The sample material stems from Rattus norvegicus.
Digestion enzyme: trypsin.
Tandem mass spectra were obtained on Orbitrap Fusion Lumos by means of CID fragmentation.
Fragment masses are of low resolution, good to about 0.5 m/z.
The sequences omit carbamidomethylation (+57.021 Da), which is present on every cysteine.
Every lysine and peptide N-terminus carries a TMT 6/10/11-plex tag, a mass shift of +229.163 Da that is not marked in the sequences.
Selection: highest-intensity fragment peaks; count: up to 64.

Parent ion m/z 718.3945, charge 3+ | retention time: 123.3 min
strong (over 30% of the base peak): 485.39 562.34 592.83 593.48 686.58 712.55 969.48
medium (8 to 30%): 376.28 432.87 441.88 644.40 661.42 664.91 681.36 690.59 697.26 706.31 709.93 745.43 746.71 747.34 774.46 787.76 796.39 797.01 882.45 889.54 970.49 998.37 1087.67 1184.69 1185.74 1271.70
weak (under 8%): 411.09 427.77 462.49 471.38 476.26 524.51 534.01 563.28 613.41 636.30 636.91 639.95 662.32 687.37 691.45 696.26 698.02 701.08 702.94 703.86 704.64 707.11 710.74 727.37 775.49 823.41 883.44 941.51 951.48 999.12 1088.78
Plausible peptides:
#1 ASGAGATHSPPTDLVWK (high)
Modified residues: only the fixed ones
Molecular formula: C91[13C]8H155N23[15N]2O28
Monoisotopic mass: 2152.1682 Da
Matched intensity: 66%
Bond coverage: 9 of 16
Residues whose order the peaks leave open: A1-T7, P11-T12
Assignments: y1 at 376.28, y2 at 562.34, y3 at 661.42, y4 at 774.46, y5 at 889.54, y7 at 1087.67, y8 at 1184.69, y8 2+ at 592.83, y9 at 1271.70, y9 2+ at 636.30, b7 at 745.43, b8 at 882.45, b8 2+ at 441.88, b9 at 969.48, b9 2+ at 485.39, b10 2+ at 534.01, b13 2+ at 690.59, b14 2+ at 747.34, b15 2+ at 796.39, b7-H2O at 727.37, b8-H2O 2+ at 432.87, b9-H2O at 951.48, b9-H2O 2+ at 476.26, b13-H2O 2+ at 681.36, b6 or y3-NH3 at 644.40, prec-H2O 3+ at 712.55, y2 isotope at 563.28, y3 isotope at 662.32, y4 isotope at 775.49, b9 isotope at 970.49, y7 isotope at 1088.78, y8 isotope at 1185.74